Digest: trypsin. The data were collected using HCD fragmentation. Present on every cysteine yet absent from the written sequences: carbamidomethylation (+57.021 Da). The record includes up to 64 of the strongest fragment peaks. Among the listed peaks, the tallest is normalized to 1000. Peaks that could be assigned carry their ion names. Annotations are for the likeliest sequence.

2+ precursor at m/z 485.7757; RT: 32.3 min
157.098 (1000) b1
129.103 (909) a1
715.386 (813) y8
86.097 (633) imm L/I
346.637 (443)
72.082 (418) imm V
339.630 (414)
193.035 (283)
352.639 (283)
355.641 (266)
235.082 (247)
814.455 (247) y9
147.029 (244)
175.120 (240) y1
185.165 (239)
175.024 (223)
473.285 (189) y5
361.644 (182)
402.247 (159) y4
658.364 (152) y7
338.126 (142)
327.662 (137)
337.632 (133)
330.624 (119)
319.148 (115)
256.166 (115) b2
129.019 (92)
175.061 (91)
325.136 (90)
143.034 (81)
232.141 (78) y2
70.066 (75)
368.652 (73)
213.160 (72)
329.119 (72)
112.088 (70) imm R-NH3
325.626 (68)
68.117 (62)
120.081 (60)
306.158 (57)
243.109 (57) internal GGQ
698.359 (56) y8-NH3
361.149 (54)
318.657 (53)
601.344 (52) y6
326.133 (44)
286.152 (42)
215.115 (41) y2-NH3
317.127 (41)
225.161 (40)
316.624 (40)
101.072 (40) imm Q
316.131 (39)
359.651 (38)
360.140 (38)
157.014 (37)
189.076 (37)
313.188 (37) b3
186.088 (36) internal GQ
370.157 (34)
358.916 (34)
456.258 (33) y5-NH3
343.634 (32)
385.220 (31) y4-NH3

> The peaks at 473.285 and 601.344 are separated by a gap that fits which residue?
Gap: 128.059 | Match: glutamine (Q) | Residue mass: 128.059

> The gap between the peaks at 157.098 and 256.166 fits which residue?
It works out to 99.068, which fits valine (V) (residue mass 99.068).

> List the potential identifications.
- (carb)-LVGGQAGLGR 99%

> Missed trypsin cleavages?
No missed cleavages.

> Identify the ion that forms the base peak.
The peak at m/z 157.098 is b1: the first residue (L), charge 1+.

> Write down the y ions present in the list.
y1, y2, y4, y5, y6, y7, y8 and y9.